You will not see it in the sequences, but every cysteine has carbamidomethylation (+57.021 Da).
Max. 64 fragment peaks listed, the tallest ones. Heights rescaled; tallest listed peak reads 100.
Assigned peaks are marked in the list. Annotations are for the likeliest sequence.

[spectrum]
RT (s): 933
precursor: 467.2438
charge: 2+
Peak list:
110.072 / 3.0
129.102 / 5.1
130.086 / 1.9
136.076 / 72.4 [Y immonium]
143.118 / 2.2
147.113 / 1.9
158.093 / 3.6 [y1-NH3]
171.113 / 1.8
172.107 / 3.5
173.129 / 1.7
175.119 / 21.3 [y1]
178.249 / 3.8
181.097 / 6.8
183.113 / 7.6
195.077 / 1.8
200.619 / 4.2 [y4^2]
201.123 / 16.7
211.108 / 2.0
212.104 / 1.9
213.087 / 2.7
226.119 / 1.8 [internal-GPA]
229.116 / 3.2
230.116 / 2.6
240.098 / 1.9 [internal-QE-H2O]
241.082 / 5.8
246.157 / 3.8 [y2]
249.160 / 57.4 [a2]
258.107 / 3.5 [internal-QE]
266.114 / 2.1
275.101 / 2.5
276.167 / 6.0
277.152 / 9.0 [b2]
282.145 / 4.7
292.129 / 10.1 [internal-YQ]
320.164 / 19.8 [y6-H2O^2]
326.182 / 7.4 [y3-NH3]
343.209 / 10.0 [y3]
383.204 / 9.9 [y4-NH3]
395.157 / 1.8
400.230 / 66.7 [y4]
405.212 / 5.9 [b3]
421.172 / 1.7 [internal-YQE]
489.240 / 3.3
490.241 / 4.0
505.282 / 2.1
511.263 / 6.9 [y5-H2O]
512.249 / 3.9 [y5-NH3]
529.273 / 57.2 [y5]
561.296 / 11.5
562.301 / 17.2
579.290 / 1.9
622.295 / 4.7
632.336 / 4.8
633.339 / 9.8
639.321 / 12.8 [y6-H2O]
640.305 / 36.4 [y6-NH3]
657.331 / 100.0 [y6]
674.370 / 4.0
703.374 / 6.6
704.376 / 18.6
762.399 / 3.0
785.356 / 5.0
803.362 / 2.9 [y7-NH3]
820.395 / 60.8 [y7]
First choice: IYQEGPAR
Confidence: 99%
Formula: C41H64N12O13
Share of listed intensity explained: 76%
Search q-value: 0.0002

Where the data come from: The sample was sourced from Moorella thermoacetica ATCC 39073. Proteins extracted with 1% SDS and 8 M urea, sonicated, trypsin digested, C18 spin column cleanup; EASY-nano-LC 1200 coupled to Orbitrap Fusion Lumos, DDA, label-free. The sample: strain: ATCC 39073. Digested with trypsin. Fragmentation: HCD; instrument: Orbitrap Fusion Lumos.